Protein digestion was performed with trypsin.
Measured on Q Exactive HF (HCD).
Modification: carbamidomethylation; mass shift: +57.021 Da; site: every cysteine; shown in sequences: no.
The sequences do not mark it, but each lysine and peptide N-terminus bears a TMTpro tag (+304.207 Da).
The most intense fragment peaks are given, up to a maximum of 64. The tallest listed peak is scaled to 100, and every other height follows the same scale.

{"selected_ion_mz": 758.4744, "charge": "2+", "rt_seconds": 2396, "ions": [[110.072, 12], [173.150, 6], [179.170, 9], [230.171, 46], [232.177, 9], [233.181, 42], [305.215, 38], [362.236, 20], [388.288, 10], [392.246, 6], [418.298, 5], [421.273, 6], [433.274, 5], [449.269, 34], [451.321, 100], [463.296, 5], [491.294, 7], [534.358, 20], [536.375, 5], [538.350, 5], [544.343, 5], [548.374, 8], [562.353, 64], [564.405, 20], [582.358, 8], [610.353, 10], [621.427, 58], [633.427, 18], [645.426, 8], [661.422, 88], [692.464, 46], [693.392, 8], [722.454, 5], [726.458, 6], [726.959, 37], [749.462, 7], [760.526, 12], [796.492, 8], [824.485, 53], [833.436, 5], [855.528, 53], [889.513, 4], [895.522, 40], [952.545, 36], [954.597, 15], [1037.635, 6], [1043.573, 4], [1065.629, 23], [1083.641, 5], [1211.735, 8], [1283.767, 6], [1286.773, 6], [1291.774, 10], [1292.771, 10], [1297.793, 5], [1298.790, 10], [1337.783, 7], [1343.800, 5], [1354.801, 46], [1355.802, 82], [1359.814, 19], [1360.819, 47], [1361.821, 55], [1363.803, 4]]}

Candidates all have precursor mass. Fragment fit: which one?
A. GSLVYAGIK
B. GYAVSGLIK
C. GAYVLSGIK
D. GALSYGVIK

(A)

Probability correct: 99%
Ions assigned: whole tag = 305.22 | b1 = 362.24 | a2 = 421.27 | b2 = 449.27 | y1 = 451.32 | a3 = 534.36 | b3-H2O = 544.34 | b3 = 562.35 | y2 = 564.41 | y3 = 621.43 | a4 = 633.43 | b4 = 661.42 | y4 = 692.46 | parent-H2O++ = 749.46 | a5 = 796.49 | b5 = 824.49 | y5 = 855.53 | b6 = 895.52 | b7 = 952.55 | y6 = 954.60 | a8 = 1037.64 | b8 = 1065.63